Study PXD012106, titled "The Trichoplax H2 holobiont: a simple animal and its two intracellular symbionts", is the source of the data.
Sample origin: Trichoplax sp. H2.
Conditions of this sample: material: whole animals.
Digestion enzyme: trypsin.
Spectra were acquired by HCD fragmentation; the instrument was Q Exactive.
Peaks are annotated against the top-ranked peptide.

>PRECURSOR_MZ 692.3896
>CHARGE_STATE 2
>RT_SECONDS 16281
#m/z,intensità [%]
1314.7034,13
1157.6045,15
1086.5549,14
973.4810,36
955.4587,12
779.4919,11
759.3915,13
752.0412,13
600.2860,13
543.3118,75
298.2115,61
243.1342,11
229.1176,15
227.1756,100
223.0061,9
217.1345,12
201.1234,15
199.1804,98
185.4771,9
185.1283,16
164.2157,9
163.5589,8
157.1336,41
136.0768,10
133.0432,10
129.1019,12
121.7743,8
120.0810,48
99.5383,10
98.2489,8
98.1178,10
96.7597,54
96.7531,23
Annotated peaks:
y_1-H2O 129.1019
int(LA-CO) 157.1336
int(LA) 185.1283
a_2 199.1804
int(VT) 201.1234
b_2 227.1756
int(ID) 229.1176
b_3 298.2115
y_5 543.3118
y_7 759.3915
y_9-H2O 955.4587
y_9 973.4810
y_10 1086.5549
y_11 1157.6045
Suggested sequence: ILAIDVTDPLADK, probability 90%
Mods: none
Formula: C62H106N14O21
Calculated monoisotopic mass: 1382.7657 Da
Precursor error: -0.8 ppm
Matched intensity: 64%
Bonds covered: 5 of 12
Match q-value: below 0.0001
Protein: Inorganic pyrophosphatase (TRIADDRAFT_63891, B3RW07)
Location: 190-202
Order not shown by the fragments: D5-V6, T7-D8, P9-K13